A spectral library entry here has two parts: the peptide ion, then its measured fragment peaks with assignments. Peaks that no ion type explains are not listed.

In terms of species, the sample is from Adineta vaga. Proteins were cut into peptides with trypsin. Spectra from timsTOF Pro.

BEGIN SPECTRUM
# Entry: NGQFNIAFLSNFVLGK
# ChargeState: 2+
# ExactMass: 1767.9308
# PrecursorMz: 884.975
283.106:263[b3-NH3] 300.130:325[b3] 317.215:216[y3] 544.218:285[b5-NH3]
657.302:402[b6-NH3] 674.332:597[b6] 677.396:357[y6] 728.335:420[b7-NH3]
745.370:227[b7] 764.432:704[y7] 875.967:268[p-H2O²⁺] 876.451:219[p-NH3²⁺]
877.510:841[y8] 892.435:209[b8] 1005.515:192[b9] 1024.579:785[y9]
1095.620:999[y10] 1322.752:354[y12]
END SPECTRUM
Certainty: 0.99

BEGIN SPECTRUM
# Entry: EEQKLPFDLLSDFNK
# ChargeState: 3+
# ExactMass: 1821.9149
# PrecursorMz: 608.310
360.155:182[int. PFD] 362.188:77[y6²⁺] 369.142:101[b3-H2O] 408.224:249[y3]
473.238:156[int. LPFD] 494.241:147[b8²⁺] 497.227:93[b4-H2O] 515.245:70[b4]
523.250:145[y4] 598.304:156[y10²⁺] 600.337:66[a5] 628.333:182[b5]
705.358:138[y6-H2O] 723.366:999[y6] 782.922:134[y13²⁺] 836.455:198[y7]
854.448:62[b7-H2O] 951.472:259[y8] 952.476:274[y8 13C] 969.463:342[b8-H2O]
987.489:133[b8] 1082.541:75[b9-H2O] 1100.551:79[b9]
END SPECTRUM
Certainty: 0.99